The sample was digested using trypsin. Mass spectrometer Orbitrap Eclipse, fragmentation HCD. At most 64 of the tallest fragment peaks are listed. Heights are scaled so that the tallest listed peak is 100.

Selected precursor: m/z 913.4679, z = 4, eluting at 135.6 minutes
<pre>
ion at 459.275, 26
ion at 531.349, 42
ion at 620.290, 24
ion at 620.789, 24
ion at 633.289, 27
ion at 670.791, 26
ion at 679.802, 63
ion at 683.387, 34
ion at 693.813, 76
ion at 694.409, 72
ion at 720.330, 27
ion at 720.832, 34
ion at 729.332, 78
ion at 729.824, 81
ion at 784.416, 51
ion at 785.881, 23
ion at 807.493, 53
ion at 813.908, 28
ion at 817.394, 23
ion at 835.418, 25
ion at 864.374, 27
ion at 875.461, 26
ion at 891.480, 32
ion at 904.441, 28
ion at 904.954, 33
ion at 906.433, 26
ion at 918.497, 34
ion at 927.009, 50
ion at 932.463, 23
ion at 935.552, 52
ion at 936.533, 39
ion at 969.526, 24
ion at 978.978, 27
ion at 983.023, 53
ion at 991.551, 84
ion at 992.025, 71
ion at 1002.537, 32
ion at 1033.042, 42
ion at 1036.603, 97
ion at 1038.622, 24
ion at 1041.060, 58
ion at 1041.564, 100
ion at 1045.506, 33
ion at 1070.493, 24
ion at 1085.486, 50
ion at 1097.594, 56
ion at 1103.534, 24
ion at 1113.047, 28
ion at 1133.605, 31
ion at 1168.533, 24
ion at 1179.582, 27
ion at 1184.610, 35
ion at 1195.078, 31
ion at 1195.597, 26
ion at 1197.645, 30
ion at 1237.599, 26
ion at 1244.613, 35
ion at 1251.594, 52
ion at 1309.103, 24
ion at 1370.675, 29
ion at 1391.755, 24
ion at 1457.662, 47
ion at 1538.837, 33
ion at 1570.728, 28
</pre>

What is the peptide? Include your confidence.
1) VSDDTVM[+15.9949]HLATAEALVEADKFQNLTQLYSLLAK 0.99

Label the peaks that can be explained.
459.28	y8-H2O^2
531.35	y5
620.29	b12-H2O^2
620.79	b12-H2O^2 M+1
693.81	b13^2
694.41	y6
720.33	b14-H2O^2
720.83	b14-H2O^2 M+1
729.33	b14^2
785.88	b15^2
807.49	y7
835.42	b16^2
891.48	y15^2
918.50	y16-NH3^2
927.01	y16^2
935.55	y8
983.02	y17-NH3^2
1036.60	y9
1041.06	y18^2
1041.56	y18^2 M+1
1085.49	b10
1097.59	y19^2
1168.53	b11-H2O
1184.61	y32^3
1197.65	y21^2
1251.59	b23^2
1457.66	b14
1538.84	y13
1570.73	b15

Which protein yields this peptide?
ADP-ribosylhydrolase ARH1 (H671_4g13178, A0A061I5M8), residues 58 to 90 (shared; other genes: 2).

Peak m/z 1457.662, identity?
The peak at m/z 1457.662 is the ion b14, which here means the first 14 residues (VSDDTVMHLATAEA), charge 1+.